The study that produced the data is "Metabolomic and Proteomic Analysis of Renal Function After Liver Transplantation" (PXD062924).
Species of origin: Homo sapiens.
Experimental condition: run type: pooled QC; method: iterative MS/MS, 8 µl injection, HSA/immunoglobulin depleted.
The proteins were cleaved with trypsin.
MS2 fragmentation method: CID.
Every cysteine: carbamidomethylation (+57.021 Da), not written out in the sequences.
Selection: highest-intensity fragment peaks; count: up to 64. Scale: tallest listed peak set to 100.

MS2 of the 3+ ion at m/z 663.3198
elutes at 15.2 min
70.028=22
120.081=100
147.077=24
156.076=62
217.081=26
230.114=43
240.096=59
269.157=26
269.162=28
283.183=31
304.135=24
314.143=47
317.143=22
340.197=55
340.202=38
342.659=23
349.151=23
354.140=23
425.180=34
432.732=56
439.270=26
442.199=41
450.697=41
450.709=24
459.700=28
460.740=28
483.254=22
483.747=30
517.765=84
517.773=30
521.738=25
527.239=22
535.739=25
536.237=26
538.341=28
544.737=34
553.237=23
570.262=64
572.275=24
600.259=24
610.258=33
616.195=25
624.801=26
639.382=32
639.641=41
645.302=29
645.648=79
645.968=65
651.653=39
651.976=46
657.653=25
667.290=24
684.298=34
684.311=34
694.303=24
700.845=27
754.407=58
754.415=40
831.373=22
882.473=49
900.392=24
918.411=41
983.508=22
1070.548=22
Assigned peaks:
| m/z | ion |
|---|---|
| 120.081 | imm(F) |
| 570.262 | b5+ |
| 156.076 | y1+ |
| 240.096 | b2-NH3+ |
| 754.407 | y7+ |
| 432.732 | y8-H2O++ |
| 340.197 | y3+ |
| 882.473 | y8+ |
| 314.143 | internal QNA |
| 230.114 | internal TQ |
| 442.199 | b4+ |
| 918.411 | b9+ |
| 684.311 | b7+ |
| 425.180 | b4-NH3+ |
| 610.258 | b6-NH3+ |
| 639.382 | y6+ |
| 483.747 | y9-NH3++ |
| 269.162 | y2+ |
| 538.341 | y5+ |
| 700.845 | y14-H2O++ |
| 217.081 | internal DT |
| 439.270 | y4+ |
| 657.653 | precursor-NH3+++ |
| 900.392 | b9-H2O+ |
| 667.290 | b7-NH3+ |
| 553.237 | b5-NH3+ |
| 349.151 | internal GGFS |
| 354.140 | b3-NH3+ |
| 831.373 | b8+ |
| 317.143 | internal STQ |
| 983.508 | y9+ |
| 1070.548 | y10+ |
| 483.254 | y9-H2O++ |
Peptide call: QQNAQGGFSSTQDTVVALH (prob. 99%)
Modified residues: none
Chemical formula: C83H130N26O31
Theoretical neutral mass: 1986.9395 Da
Explained intensity: 54%
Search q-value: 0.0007
Observed mass: 1986.938 Da